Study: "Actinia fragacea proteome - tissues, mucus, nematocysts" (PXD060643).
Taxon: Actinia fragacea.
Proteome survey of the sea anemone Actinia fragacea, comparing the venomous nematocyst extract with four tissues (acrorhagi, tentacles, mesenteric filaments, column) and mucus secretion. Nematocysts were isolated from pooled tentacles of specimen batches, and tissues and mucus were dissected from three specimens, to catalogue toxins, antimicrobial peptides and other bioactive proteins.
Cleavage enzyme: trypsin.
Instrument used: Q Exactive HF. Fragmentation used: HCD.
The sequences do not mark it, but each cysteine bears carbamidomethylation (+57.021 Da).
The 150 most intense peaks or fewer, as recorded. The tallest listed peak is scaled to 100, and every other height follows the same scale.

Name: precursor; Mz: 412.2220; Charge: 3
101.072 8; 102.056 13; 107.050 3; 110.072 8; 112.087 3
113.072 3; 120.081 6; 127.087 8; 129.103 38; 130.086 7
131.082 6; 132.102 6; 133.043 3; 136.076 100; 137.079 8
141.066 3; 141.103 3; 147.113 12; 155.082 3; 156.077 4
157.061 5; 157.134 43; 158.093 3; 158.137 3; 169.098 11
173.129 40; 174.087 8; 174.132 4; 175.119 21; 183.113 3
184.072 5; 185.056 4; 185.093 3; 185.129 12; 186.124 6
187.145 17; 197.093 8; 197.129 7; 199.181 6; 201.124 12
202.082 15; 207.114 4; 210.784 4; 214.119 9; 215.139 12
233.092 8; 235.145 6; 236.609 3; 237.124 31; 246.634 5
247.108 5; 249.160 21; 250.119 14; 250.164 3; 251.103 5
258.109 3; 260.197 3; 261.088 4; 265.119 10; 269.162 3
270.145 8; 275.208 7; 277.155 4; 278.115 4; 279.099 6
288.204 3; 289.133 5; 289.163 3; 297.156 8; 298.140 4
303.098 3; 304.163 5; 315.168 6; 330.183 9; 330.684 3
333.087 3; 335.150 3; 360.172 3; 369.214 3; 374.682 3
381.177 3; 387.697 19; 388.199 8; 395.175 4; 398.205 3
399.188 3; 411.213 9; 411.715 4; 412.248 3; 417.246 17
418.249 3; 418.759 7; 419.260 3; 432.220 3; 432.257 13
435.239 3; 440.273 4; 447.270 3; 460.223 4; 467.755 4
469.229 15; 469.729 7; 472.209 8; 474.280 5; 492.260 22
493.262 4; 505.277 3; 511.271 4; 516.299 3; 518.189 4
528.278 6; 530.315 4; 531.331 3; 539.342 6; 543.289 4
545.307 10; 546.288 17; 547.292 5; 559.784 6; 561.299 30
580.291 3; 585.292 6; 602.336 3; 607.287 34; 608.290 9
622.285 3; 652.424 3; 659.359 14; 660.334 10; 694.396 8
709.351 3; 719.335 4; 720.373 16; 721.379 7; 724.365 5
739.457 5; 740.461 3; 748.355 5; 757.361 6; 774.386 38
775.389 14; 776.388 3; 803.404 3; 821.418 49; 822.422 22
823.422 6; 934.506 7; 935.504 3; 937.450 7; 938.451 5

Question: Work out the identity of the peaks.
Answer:
147.113  y1 +K
275.208  y2 +K
435.239  y3 +C
492.260  y4 +G
246.634  y4²⁺
607.287  y5 +D
720.373  y6 +L
821.418  y7 +T
934.506  y8 +I
467.755  y8²⁺
511.271  y9²⁺ +S
214.119  b2 +VN
129.103  y1-H2O
130.086  y1-NH3
803.404  y7-H2O
559.784  y10-NH3²⁺
197.093  b2-NH3
186.124  a2
133.043  imm C(cam)
493.262  y4 isotope
608.290  y5 isotope
721.379  y6 isotope
822.422  y7 isotope
823.422  y7 2nd isotope
935.504  y8 isotope

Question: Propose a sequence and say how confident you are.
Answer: VNSITLDGCKK [99%]
Likely co-fragmented peptide: QEYDESGPSIVHRK, 4+, precursor 411.96. Ions: b2 258.109, y3 440.273, y4 539.342, y5 652.424, y6 739.457